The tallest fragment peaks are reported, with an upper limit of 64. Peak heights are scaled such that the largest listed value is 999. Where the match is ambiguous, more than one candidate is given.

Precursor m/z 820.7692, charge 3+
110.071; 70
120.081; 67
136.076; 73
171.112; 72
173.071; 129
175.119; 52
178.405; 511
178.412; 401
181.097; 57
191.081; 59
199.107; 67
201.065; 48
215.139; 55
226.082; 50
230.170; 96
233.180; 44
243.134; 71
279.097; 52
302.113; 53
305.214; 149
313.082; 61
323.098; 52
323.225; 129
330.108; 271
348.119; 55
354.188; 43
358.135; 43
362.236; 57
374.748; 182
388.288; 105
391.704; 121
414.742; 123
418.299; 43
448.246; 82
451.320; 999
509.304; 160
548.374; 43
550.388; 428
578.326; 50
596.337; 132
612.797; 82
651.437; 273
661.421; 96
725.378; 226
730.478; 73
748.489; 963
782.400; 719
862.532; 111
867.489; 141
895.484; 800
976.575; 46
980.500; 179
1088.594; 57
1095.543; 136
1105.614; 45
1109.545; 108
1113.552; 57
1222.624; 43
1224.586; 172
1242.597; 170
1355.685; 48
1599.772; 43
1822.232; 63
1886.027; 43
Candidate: (tmtpro)-GFSEGLW(diox)EIENNPTVK(tmtpro)
Match probability: 90%
Modifications: a TMTpro tag on the N-terminus, dioxidation on W7 and a TMTpro tag on K16
Molecular formula: C98[13C]14H172N22[15N]4O35
Precursor error: +1.1 ppm
Intensity explained: 69%
Backbone bonds with an ion: 15 of 15
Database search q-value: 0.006
Protein's organism: Homo sapiens
Precursor neutral mass: 2459.286 Da
Identified fragments:
mz,ion
120.081,immonium F
171.112,internal GL
181.097,internal PT-H2O
199.107,internal PT
215.139,internal EI-CO
243.134,internal EI
305.214,tag ion
330.108,internal W(diox)E-H2O
348.119,internal W(diox)E
358.135,internal ENN
362.236,b1
374.748,y4(2+)
451.320,y1
509.304,b2
550.388,y2
578.326,b3-H2O
596.337,b3
651.437,y3
725.378,b4
730.478,y4-H2O
748.489,y4
782.400,b5
862.532,y5
867.489,a6
895.484,b6
976.575,y6
1088.594,y7-NH3
1095.543,b7-H2O
1105.614,y7
1113.552,b7
1224.586,b8-H2O
1242.597,b8
1355.685,b9

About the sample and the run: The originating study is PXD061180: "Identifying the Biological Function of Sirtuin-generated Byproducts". Taxonomy: Homo sapiens. The peptides result from digestion with trypsin. Instrument used: Orbitrap Fusion Lumos. Fragmentation used: HCD.